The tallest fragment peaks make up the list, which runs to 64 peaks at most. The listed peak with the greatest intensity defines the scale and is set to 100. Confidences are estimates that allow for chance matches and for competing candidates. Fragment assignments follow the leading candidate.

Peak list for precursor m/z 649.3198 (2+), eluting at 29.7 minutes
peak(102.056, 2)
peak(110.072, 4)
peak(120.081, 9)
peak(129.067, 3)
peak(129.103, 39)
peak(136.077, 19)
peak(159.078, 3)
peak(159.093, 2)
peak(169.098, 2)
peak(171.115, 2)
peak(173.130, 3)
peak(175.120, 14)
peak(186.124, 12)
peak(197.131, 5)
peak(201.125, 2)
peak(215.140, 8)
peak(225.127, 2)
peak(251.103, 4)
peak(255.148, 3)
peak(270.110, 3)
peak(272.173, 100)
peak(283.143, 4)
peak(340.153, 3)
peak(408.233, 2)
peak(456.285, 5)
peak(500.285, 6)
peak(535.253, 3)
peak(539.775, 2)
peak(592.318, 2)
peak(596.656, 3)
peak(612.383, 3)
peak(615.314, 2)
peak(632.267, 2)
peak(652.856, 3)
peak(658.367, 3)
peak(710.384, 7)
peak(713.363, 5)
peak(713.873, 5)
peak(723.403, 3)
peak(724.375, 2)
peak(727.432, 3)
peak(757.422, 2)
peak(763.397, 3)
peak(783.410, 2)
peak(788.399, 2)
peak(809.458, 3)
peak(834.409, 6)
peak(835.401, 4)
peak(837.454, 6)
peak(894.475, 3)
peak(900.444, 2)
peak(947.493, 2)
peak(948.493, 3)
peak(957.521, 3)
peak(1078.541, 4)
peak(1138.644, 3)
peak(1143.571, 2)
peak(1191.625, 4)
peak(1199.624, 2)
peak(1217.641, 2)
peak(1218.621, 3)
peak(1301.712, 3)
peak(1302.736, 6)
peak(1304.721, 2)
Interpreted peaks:
ion	m/z
y5	500.285
y6	615.314
y8	900.444
b2	251.103
y1-H2O	129.103
imm(F)	120.081
imm(Y)	136.077
imm(W)	159.093
Rank 1: YSFWVDPAANK
P(correct): 90%
Alternatives: nothing close
Modified residues: none; Elemental formula: C62H84N14O17; Matched intensity: 22%; Bonds covered: 4 of 10; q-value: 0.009; From protein: Large ribosomal subunit protein uL23 (rplW, A0A8S0VVV5); Position in protein: 26-36
Probable co-eluting peptide: AGLKPDQVPGDTLLLSLDHHISNR/4 at m/z 649.86, with b2 129.067, y1 175.120, b7 710.384, y6 763.397, y9 1078.541, y10 1191.625

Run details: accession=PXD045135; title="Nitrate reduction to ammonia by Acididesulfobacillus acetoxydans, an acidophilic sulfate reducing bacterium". The analysed material came from Acididesulfobacillus acetoxydans. Conditions of this sample: strain: DSM 29876; material: cells; medium: anoxic basal medium with glycerol and yeast extract; time: mid-exponential phase; treatment: nitrate as electron acceptor (20 mM nitrate). The enzyme used for digestion was trypsin. The peptide ions were fragmented by HCD; the mass spectrometer was Orbitrap Exploris 480.